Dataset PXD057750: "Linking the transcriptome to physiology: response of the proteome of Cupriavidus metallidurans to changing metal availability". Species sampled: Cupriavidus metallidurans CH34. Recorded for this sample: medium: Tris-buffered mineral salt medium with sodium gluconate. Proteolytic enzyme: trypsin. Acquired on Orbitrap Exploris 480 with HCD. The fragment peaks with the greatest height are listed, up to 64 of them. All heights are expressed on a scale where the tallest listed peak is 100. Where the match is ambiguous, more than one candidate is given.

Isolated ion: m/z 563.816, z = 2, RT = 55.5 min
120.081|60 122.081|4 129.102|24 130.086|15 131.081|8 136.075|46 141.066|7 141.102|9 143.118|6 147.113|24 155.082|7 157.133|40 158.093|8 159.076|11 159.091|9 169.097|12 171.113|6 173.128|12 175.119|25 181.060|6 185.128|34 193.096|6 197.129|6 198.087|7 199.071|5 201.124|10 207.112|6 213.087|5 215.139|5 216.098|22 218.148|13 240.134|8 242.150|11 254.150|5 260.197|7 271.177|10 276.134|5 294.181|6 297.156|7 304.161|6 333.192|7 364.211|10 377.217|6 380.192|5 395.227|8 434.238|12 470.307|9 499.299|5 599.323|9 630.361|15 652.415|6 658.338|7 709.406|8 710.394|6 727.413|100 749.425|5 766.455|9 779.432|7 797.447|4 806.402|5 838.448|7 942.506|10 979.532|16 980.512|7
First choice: LASQPPVTWK
Conf.: 0.99
Formula: C53H83N13O14; Protein: 5-methyltetrahydropteroyltriglutamate--homocysteine methyltransferase (metE, Q1LEK0); Location: 761-770; Organism: Cupriavidus metallidurans; Neutral mass: 1125.617 Da; Residues the ladder does not order: L1-A2, S3-Q4, P6-V7
Identified fragments:
120.081|60(none) 122.081|4(none) 129.102|24(y1-H2O) 130.086|15(y1-NH3) 131.081|8(none) 136.075|46(none) 141.066|7(none) 141.102|9(none) 143.118|6(none) 147.113|24(y1) 155.082|7(none) 157.133|40(a2) 158.093|8(none) 159.076|11(none) 159.091|9(immonium W) 169.097|12(none) 171.113|6(none) 173.128|12(none) 175.119|25(none) 181.060|6(none) 185.128|34(b2) 193.096|6(none) 197.129|6(none) 198.087|7(none) 199.071|5(none) 201.124|10(none) 207.112|6(none) 213.087|5(none) 215.139|5(none) 216.098|22(none) 218.148|13(none) 240.134|8(none) 242.150|11(none) 254.150|5(b3-H2O) 260.197|7(none) 271.177|10(none) 276.134|5(none) 294.181|6(int. PPV) 297.156|7(none) 304.161|6(none) 333.192|7(y2) 364.211|10(y6 2+) 377.217|6(none) 380.192|5(none) 395.227|8(int. PPVT) 434.238|12(y3) 470.307|9(none) 499.299|5(none) 599.323|9(none) 630.361|15(y5) 652.415|6(none) 658.338|7(none) 709.406|8(y6-H2O) 710.394|6(y6-NH3) 727.413|100(y6) 749.425|5(none) 766.455|9(none) 779.432|7(none) 797.447|4(none) 806.402|5(none) 838.448|7(y7-NH3) 942.506|10(y8) 979.532|16(none) 980.512|7(b9)